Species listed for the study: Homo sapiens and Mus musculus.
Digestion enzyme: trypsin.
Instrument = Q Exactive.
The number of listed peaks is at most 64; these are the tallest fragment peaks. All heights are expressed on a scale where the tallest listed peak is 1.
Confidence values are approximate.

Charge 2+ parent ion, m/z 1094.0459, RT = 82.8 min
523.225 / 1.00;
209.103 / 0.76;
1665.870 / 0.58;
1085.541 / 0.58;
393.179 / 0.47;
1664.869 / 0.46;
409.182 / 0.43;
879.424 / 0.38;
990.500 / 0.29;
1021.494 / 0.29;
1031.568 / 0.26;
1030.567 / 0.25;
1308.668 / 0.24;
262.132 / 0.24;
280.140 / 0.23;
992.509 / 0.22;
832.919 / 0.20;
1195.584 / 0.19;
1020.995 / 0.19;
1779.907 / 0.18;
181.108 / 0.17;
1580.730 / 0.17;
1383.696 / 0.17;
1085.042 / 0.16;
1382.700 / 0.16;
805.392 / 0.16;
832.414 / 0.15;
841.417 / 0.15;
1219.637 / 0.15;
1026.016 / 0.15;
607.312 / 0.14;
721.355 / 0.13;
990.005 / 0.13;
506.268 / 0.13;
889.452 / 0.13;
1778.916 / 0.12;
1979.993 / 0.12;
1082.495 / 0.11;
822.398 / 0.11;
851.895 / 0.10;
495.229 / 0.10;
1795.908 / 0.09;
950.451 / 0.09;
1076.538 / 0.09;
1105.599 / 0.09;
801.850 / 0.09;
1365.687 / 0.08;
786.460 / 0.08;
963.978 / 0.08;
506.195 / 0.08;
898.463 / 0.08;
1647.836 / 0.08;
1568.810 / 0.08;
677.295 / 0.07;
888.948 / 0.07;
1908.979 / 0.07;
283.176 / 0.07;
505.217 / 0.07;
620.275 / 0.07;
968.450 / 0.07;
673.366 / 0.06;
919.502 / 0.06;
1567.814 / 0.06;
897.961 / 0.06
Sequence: HAAENPGKYNILGTNTIMDK (confidence 99%)
Molecular formula: C94H151N27O31S; Monoisotopic mass: 2186.0790 Da; Neutral mass: 2186.077 Da
Assignments: a2 (181.108), b2 (209.103), b3-H2O (262.132), b3 (280.140), internal PGK (283.176), y3 (393.179), b4 (409.182), a5 (495.229), b5-H2O (505.217), b5-NH3 (506.195), y4 (506.268), b5 (523.225), y5 (607.312), b6 (620.275), internal PGKYNI (673.366), b7 (677.295), y6 (721.355), b8 (805.392), y7 (822.398), b16-H2O 2+ (832.414), b16-H2O 2+ M+1 (832.919), b16 2+ (841.417), y8 (879.424), b17-H2O 2+ (888.948), b17-NH3 2+ (889.452), b17 2+ (897.961), b17 2+ M+1 (898.463), b9-H2O (950.451), b9 (968.450), y18 2+ (990.005), y18 2+ M+1 (990.500), y9 (992.509), b19 2+ (1020.995), b19 2+ M+1 (1021.494), b10 (1082.495), precursor-H2O 2+ (1085.042), precursor-NH3 2+ (1085.541), y10 (1105.599), b11 (1195.584), y11 (1219.637), b12 (1308.668), b13 (1365.687), y12 (1382.700), y12 M+1 (1383.696), y14 (1567.814), y14 M+1 (1568.810), y15-NH3 (1647.836), y15 (1664.869), y15 M+1 (1665.870), y16 (1778.916), y16 M+1 (1779.907)